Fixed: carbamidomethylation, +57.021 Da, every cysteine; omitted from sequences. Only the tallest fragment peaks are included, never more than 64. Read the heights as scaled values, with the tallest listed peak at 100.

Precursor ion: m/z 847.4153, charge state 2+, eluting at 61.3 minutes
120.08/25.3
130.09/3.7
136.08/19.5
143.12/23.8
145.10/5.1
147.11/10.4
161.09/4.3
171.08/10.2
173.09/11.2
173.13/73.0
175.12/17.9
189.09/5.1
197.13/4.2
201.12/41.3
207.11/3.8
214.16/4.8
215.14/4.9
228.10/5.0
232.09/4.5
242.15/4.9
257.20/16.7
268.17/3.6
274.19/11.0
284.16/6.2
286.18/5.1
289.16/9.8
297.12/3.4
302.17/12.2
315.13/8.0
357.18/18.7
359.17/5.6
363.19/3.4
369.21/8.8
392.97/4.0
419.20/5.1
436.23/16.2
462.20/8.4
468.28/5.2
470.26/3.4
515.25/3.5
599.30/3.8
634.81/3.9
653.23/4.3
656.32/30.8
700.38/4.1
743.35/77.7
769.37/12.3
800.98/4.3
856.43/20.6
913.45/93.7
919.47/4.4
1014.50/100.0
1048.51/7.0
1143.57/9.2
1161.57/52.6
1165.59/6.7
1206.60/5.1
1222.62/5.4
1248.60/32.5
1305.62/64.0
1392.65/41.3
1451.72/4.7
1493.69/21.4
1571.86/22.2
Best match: SITSGSFTGISGYFGGR
Confidence: high
PTMs: none | Precursor mass error: +3.1 ppm | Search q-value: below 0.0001 | Stretches of unproven order: S1-I2
Explained peaks:
y1	175.12
y3	289.16
y4	436.23
y5	599.30
y6	656.32
y7	743.35
y8	856.43
y9	913.45
y10	1014.50
y11	1161.57
y12	1248.60
y13	1305.62
y14	1392.65
y15	1493.69
b2	201.12
b3	302.17
y4-NH3	419.20
b3-H2O	284.16
b6-H2O	515.25
a2	173.13
int TS-CO	161.09
int TS-H2O	171.08
int TS	189.09
int IT-H2O	197.13
int IT	215.14
int SGS	232.09
Imm-F	120.08
Imm-Y	136.08

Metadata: Biological source: Schistosoma mansoni. Experimental condition: material: esophageal fragment; time: adult, 45 days after mouse infection. Protein cleavage by trypsin.